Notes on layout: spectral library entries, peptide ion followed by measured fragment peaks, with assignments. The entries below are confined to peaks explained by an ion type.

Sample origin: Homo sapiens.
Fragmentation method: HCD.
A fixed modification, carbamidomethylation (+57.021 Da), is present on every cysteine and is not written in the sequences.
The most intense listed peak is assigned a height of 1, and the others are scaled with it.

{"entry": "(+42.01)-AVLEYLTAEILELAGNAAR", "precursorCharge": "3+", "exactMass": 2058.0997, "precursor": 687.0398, "data": {"136.075": [0.19, "Y immonium"], "172.070": [0.03, "int(GN)"], "173.092": [0.03, "int(TA)"], "175.118": [0.18, "y1"], "185.129": [0.04, "a2"], "185.164": [0.11, "int(VL-CO)"], "187.143": [0.03, "int(LT-CO)"], "197.128": [0.03, "int(LT-H2O)"], "199.180": [0.12, "int(IL-CO)"], "213.159": [0.07, "int(VL)"], "215.138": [0.17, "int(LT)"], "227.174": [0.07, "int(IL)"], "243.133": [0.20, "int(LE)"], "246.154": [0.04, "y2"], "317.191": [0.03, "y3"], "328.186": [0.04, "y7-NH3 2+"], "431.236": [0.13, "y4"], "488.256": [1.00, "y5"], "559.292": [0.80, "y6"], "618.322": [0.13, "b5"], "672.375": [0.60, "y7"], "731.398": [0.06, "b6"], "801.425": [0.46, "y8"], "814.446": [0.05, "b7-H2O"], "832.459": [0.07, "b7"], "903.492": [0.05, "b8"], "914.498": [0.26, "y9"], "1027.580": [0.06, "y10"], "1032.531": [0.68, "b9"], "1145.615": [0.36, "b10"], "1387.758": [0.05, "b12"]}}
Probability: 0.99